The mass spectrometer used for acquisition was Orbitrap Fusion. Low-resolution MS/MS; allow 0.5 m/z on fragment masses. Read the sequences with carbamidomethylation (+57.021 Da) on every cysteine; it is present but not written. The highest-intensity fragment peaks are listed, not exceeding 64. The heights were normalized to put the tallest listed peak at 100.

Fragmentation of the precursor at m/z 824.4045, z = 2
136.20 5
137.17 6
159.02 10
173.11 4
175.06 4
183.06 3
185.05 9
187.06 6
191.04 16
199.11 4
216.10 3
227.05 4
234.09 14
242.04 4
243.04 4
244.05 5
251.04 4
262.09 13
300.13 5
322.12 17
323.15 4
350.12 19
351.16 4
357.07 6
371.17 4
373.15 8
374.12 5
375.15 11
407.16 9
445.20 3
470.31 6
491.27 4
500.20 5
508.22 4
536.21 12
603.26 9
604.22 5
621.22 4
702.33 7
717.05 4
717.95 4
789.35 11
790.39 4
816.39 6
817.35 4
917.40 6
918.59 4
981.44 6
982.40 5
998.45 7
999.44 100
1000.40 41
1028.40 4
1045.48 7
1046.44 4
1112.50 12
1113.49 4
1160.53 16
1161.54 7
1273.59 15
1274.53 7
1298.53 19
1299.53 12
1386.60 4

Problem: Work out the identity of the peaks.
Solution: 185.05 -> y1, 702.33 -> y6, 789.35 -> y7, 999.44 -> y9, 500.20 -> y9^2+, 1112.50 -> y10, 1298.53 -> y12, 350.12 -> b2, 407.16 -> b3, 536.21 -> b4, 981.44 -> y9-18, 322.12 -> a2, 508.22 -> a4, 159.02 -> imm. W, 351.16 -> b2 13C, 790.39 -> y7 13C, 1000.40 -> y9 13C, 1113.49 -> y10 13C, 1299.53 -> y12 13C

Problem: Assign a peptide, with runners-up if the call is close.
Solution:
- YWGEIPISSSQTNR(+10.01) | almost certain, 99%

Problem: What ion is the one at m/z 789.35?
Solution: m/z 789.35 is y7: the last 7 residues (SSSQTNR), charge 1+.

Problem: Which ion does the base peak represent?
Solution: The ion y9 gives the peak at m/z 999.44; it corresponds to the last 9 residues (PISSSQTNR), charge 1+.